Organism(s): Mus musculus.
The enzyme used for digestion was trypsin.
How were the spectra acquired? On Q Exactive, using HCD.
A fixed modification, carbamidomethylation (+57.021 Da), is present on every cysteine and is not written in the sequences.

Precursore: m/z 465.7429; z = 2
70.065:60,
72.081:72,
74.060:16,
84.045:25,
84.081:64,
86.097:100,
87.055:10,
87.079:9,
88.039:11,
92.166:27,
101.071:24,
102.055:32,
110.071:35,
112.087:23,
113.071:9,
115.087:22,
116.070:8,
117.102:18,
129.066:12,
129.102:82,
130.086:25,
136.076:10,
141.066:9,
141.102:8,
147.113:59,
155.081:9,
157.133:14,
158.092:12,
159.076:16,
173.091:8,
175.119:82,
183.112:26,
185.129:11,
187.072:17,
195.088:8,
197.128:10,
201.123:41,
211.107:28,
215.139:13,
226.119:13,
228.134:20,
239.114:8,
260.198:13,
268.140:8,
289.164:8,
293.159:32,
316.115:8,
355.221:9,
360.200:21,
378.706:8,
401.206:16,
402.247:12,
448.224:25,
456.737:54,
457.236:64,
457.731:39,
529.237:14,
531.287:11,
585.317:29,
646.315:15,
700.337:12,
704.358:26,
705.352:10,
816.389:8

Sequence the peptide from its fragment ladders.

Given a precursor m/z of 465.7429 and a charge of 2+, the neutral mass equals 929.471 Da.

y ladder as read from the C-terminus, with water plus a proton (19.018) as the base:
y1 175.119: +156.101 = R
y2 289.164: +114.045 = N
y3 402.247: +113.083 = L/I
y4 531.287: +129.040 = E
y5 646.315: +115.028 = D
Beyond the last y ion, up to the whole peptide (MH+): 284.16 = possibly Q + R (order not shown)

Result: [284.16]DELNR, incomplete where a mass is shown. Each L may be isoleucine.

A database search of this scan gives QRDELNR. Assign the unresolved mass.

284.16 Da is QR, whose residues add up to 284.160.
Whole peptide: calculated 929.468 Da, measured 929.471.

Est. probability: 0.99
Fragment ions: y1 (175.119); y2 (289.164); y3 (402.247); y4 (531.287); y5 (646.315); b4 (529.237); y1-17 (158.092); b2-17 (268.140); a1 (101.071); parent-18^2 (456.737); Imm-E-18 (84.045); Imm-L/I (86.097); Imm-N (87.055); Imm-D (88.039); Imm-E (102.055); Imm-R-17 (112.087)